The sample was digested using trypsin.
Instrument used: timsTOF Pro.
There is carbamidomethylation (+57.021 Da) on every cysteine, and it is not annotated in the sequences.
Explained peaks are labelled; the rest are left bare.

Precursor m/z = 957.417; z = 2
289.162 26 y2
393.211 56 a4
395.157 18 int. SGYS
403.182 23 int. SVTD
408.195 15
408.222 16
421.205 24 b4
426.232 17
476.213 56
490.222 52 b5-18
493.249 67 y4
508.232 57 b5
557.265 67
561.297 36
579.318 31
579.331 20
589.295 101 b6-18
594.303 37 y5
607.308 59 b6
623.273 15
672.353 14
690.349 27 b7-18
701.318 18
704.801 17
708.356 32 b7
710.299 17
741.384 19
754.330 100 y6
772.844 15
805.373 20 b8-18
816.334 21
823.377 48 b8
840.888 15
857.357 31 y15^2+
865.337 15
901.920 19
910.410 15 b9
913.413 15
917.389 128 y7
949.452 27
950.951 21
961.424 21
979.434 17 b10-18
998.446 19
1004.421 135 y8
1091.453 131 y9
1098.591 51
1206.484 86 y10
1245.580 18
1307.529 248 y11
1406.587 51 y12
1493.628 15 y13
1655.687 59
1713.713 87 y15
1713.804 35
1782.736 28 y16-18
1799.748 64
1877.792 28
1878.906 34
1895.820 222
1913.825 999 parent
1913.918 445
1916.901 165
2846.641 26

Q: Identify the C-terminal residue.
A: That is arginine (R).

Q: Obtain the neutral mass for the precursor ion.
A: From (m/z − 1.00728) × 2 we get 1912.819 Da.

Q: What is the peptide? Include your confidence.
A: LSGYSVTDSSYCTGFNR
Probability: 99%
Likely interfering peptide: ISNQEEDPFIAIHADSK (2+, m/z 957.46): y5 (557.265); y7 (741.384); b7 (816.334); y10 (1098.591); y15 (1713.804)